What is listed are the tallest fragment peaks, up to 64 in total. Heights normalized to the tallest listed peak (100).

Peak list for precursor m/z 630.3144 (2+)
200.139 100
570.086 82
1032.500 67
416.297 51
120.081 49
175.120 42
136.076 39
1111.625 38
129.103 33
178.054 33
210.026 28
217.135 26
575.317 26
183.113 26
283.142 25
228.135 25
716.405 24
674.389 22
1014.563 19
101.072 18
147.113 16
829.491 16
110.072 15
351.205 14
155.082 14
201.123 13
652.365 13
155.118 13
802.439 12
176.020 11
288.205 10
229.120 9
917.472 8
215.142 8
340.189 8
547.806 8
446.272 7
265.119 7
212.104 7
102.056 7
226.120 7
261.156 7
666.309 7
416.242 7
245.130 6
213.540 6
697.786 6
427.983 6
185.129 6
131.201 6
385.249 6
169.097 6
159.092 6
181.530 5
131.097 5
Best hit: NLDDQVELGTR, probability 0.99
PTMs: none; Elemental formula: C51H86N16O21; Monoisotopic mass: 1258.6153 Da; Explained intensity: 31%; Cleavages seen: 7 of 10; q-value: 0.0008; Precursor neutral mass: 1258.614 Da
Ion assignments: 101.07: imm. Q | 102.06: imm. E | 175.12: y1 | 200.14: a2 | 228.14: b2 | 446.27: y4 | 575.32: y5 | 674.39: y6 | 802.44: y7 | 917.47: y8 | 1032.50: y9

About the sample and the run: The peptides come from proteins digested with trypsin. Data acquired on Orbitrap Fusion. The software merged each recognised isotope cluster into one peak at charge 1.